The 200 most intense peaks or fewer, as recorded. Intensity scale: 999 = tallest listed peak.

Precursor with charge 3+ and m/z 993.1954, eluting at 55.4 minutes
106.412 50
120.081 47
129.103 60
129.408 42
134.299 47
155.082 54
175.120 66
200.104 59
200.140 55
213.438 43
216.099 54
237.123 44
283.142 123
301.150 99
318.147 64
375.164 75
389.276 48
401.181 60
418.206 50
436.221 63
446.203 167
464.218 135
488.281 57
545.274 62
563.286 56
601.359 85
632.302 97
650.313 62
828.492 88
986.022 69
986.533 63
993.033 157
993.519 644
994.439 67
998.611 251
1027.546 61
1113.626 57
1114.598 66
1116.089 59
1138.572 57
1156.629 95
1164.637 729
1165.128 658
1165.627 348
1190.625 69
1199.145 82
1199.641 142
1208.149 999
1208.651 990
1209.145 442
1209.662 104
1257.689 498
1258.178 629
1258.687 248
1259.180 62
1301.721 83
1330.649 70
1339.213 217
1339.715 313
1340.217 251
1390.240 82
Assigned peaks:
m/z 175.120: y1+ +R
m/z 488.281: y4+ +AEI
m/z 601.359: y5+ +I
m/z 828.492: y7+ +NL
m/z 998.611: y9+ +GL
m/z 1113.626: y10+ +D
m/z 1301.721: y12+ +ST
m/z 986.022: y18++
m/z 1116.089: y20++ +FI
m/z 1164.637: y21++ +P
m/z 1208.149: y22++ +S
m/z 1257.689: y23++ +V
m/z 1339.213: y24++ +Y
m/z 200.104: b3+ +AGA
m/z 301.150: b4+ +T
m/z 464.218: b5+ +Y
m/z 563.286: b6+ +V
m/z 650.313: b7+ +S
m/z 1199.145: y22-H2O++
m/z 1199.641: y22-NH3++
m/z 283.142: b4-H2O+
m/z 446.203: b5-H2O+
m/z 545.274: b6-H2O+
m/z 632.302: b7-H2O+
m/z 436.221: a5+
m/z 120.081: immonium F
m/z 1208.651: y22++ isotope
m/z 1209.145: y22++ 2nd isotope
m/z 1339.715: y24++ isotope
m/z 1340.217: y24++ 2nd isotope
Hits:
- AGATYVSPFIGRLDDISTDGLNLIAEIR [99%]
Modified residues: none
Chemical formula: C132H213N35O43
Monoisotopic mass: 2976.5557 Da
Backbone bonds with an ion: 14 of 27
Taxon: Cellulophaga lytica
Precursor neutral mass: 2976.564 Da
Residues whose order the peaks leave open: A1-A3, F9-I10, G11-I16, S17-T18, G20-L21, N22-L23, A25-I27

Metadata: Species listed for the study: Cellulophaga lytica and Pseudosulfitobacter pseudonitzschiae. Sample details: material: cells from agar colonies; medium: RMAR agar (1.2% agar). Enzyme: trypsin. Data were collected with HCD fragmentation on Orbitrap Exploris 480.